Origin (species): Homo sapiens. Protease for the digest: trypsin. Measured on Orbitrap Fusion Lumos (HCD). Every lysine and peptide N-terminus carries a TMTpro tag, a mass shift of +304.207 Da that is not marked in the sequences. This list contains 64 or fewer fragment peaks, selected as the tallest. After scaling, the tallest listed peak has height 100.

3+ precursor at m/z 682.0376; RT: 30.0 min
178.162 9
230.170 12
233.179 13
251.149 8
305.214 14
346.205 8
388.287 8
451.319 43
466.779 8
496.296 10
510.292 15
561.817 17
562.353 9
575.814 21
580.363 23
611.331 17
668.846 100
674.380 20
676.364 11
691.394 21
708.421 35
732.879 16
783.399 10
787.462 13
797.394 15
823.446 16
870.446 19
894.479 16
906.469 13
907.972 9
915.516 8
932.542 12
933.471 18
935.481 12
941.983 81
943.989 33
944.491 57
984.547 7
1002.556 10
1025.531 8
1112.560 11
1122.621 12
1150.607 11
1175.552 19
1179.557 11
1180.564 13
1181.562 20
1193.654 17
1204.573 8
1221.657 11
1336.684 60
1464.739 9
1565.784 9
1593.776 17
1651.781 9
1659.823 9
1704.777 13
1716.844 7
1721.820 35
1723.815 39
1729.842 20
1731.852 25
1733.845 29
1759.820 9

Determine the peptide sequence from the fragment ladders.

Precursor at m/z 682.0376 and 3+, hence neutral mass 2043.091 Da.

Stepping through the y ions from the C-terminus, beginning from water plus a proton (19.018):
y1 451.319: +432.301 = K(+304.21)
y2 580.363: +129.044 = E
y3 708.421: +128.058 = Q
y4 823.446: +115.025 = D
y5 894.479: +71.033 = A
y6 1025.531: +131.052 = M
y7 1112.560: +87.029 = S
Difference between MH+ and the last y ion: 931.54 = a gap of unknown composition

b ladder (N-terminus first), start = proton (1.007):
b2 562.353: +561.346 = tentatively R + T, after taking off the terminal +304.21, order unknown
b3 691.394: +129.041 = E
b5 932.542: +241.148 = tentatively L/I + Q, order unknown
b7 1150.607: +218.065 = tentatively A + M(+15.99), or M + S, order unknown
b8 1221.657: +71.050 = A
b9 1336.684: +115.027 = D
b10 1464.739: +128.055 = Q
b11 1593.776: +129.037 = E
From the last b ion up to MH+ less water: 432.31 = K(+304.21)

The steps fix <gap 561.346>E<gap 241.148>SMADQEK, where a mass stands for residues that they leave open.

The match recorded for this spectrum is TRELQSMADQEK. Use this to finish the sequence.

The gap of 561.346 is [TMTpro]-TR, calculated 561.356.
The gap of 241.148 is LQ, calculated 241.143.
Peptide mass: 2043.092 Da (calculated).

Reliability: near certain, 99%
Annotated peaks: {"668.846": "b9++", "1336.684": "b9", "451.319": "y1", "708.421": "y3", "580.363": "y2", "691.394": "b3", "575.814": "b7++", "674.380": "b3-NH3", "1593.776": "b11", "1193.654": "a8", "611.331": "b8++", "732.879": "b10++", "823.446": "y4", "894.479": "y5", "510.292": "b6++", "797.394": "b11++", "305.214": "whole tag", "787.462": "b4-NH3", "1122.621": "a7", "932.542": "b5", "1221.657": "b8", "676.364": "precursor-NH3+++", "1112.560": "y7", "1150.607": "b7", "1002.556": "b6-NH3", "1565.784": "a11", "1464.739": "b10", "562.353": "b2", "346.205": "b3++", "466.779": "b5++", "1025.531": "y6", "915.516": "b5-NH3"}